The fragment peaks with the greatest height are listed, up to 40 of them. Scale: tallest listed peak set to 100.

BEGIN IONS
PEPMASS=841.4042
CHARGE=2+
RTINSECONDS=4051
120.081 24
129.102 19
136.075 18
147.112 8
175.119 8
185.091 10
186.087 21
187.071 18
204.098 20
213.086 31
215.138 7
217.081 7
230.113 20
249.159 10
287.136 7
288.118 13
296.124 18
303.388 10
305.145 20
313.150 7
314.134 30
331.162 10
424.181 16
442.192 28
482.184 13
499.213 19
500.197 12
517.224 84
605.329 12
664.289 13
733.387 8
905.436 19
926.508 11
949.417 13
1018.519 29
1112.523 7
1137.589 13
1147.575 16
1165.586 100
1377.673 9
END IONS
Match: KSELFQGDLFPDTQG - secure, 99%
Formula: C75H112N18O26; Share of listed intensity explained: 81%; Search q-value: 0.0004; Neutral mass: 1680.794 Da; Stretches of unproven order: K1-F5, G7-D8, P11-D12, Q14-G15
Annotation: {"imm F": 120.08, "int(PD-28)": 185.09, "y2-18": 186.09, "y2-17": 187.07, "y2": 204.10, "int(PD)": 213.09, "int(SE)": 217.08, "int(TQ)": 230.11, "y3-18": 287.14, "y3-17": 288.12, "int(PDT-18)": 296.12, "y3": 305.15, "int(PDT)": 314.13, "int(PDTQ)": 442.19, "y5-18": 499.21, "y5-17": 500.20, "y5": 517.22, "b5": 605.33, "y6": 664.29, "b6": 733.39, "b8": 905.44, "y9": 949.42, "b9": 1018.52, "a10": 1137.59, "b10-18": 1147.58, "b10": 1165.59, "b12": 1377.67}

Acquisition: The proteins were cleaved with trypsin. The fragments were produced by HCD.